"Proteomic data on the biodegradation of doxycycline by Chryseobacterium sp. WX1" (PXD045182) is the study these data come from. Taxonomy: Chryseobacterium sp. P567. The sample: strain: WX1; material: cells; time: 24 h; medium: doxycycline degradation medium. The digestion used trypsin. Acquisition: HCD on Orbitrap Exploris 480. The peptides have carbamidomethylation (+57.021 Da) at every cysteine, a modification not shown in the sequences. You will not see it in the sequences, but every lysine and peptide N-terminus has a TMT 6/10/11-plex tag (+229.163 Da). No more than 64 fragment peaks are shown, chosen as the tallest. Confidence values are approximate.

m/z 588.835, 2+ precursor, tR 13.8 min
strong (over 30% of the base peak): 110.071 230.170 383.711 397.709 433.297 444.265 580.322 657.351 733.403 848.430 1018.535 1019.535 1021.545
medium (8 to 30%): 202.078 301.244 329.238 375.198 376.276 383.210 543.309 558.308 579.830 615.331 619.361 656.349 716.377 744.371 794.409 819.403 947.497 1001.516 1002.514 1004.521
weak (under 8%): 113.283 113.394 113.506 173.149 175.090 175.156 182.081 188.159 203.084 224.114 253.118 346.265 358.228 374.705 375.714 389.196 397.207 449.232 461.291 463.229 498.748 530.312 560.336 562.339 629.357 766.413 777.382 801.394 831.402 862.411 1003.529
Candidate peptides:
#1 VDNGEGK: 99%
Calculated mass: 1175.6552 Da; Observed mass: 1175.655 Da; Order not shown by the fragments: none
Ion assignments: 230.17 [cleaved tag], 301.24 [a1], 329.24 [b1], 376.28 [y1], 433.30 [y2], 444.27 [b2], 530.31 [a3], 558.31 [b3], 562.34 [y3], 579.83 [p-H2O++], 580.32 [p-NH3++], 615.33 [b4], 619.36 [y4], 716.38 [y5-NH3], 733.40 [y5], 744.37 [b5], 801.39 [b6], 831.40 [y6-NH3], 848.43 [y6]